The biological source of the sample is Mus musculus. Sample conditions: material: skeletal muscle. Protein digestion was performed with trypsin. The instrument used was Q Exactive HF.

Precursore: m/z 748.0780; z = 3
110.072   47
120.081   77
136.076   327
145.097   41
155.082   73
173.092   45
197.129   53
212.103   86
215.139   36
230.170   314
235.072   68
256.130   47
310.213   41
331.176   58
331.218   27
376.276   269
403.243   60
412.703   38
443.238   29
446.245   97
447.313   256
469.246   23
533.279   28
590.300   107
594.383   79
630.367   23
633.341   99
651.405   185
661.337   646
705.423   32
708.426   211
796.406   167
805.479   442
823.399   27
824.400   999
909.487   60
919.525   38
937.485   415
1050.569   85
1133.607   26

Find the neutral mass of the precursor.
Neutral mass = 3 × (m/z − 1.00728) = 2241.212 Da.

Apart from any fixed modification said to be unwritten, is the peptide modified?
Yes, this peptide carries a TMT 6/10/11-plex tag on the N-terminus and a TMT 6/10/11-plex tag on K18.

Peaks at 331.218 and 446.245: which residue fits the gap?
The distance between the peaks is 115.027, which fits the residue mass of aspartate (D), 115.027.

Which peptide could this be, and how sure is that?
[+229.1629]-TDSGAYILTATNPGGFAK[+229.1629] (very strong)

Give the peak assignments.
120.081,imm. F
136.076,imm. Y
145.097,int(TA-CO)
155.082,int(PG)
173.092,int(TA)
197.129,int(LT-H2O)
212.103,int(NP)
215.139,int(LT)
230.170,intact tag
331.218,b1
376.276,y1
403.243,y6^2
446.245,b2
447.313,y2
533.279,b3
590.300,b4
594.383,y3
633.341,a5
651.405,y4
661.337,b5
708.426,y5
796.406,a6
805.479,y6
824.400,b6
909.487,a7
919.525,y7
937.485,b7
1050.569,b8
1133.607,b9-H2O